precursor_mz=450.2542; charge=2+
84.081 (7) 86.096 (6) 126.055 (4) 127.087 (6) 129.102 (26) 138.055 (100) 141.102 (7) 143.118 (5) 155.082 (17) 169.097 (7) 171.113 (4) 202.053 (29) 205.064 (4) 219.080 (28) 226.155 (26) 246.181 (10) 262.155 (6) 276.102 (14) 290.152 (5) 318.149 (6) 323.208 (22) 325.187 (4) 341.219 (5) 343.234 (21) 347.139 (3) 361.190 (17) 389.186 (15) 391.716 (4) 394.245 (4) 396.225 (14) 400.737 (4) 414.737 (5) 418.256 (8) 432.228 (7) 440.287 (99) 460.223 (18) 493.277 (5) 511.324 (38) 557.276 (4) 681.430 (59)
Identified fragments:
246.181,y(2) +KV
343.234,y(3) +P
440.287,y(4) +P
511.324,y(5) +A
681.430,y(7) +GI
341.219,y(7)²⁺
414.737,y(8)²⁺ +M(+15.99)
219.080,b(2) +AM(+15.99)
276.102,b(3) +G
389.186,b(4) +I
460.223,b(5) +A
557.276,b(6) +P
391.716,b(8)²⁺ +PK
155.082,b(2)-CH4SO
325.187,b(4)-CH4SO
396.225,b(5)-CH4SO
493.277,b(6)-CH4SO
361.190,a(4)
432.228,a(5)
418.256,parent-CH4SO²⁺
141.102,int. AP-CO
143.118,int. GI-CO
169.097,int. AP
171.113,int. GI
205.064,int. M(+15.99)G
226.155,int. PK
318.149,int. M(+15.99)GI
323.208,int. PPK
394.245,int. APPK
84.081,imm K-NH3
86.096,imm L/I
Potential peptides: {"AM(+15.99)GIAPPKV": 0.99}
Theoretical neutral mass: 898.4946 Da
Error: -0.9 ppm
Backbone bonds with an ion: 8 of 8
From protein: U4/U6 small nuclear ribonucleoprotein Prp3 (PRPF3, O43395)

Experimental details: Sample origin: Homo sapiens. Recorded for this sample: run type: fraction series; strain: SK-N-MC expressing HLA-A*02:01; material: cells; health: Ewing sarcoma; treatment: interferon gamma; dose: 100 IU/mL; time: 24 h; extract: HLA class I peptides (bb7.2 immunoprecipitation); fraction: 7. Sample preparation did not include digestion with a protease. Note that the data were acquired on Orbitrap Fusion with HCD fragmentation.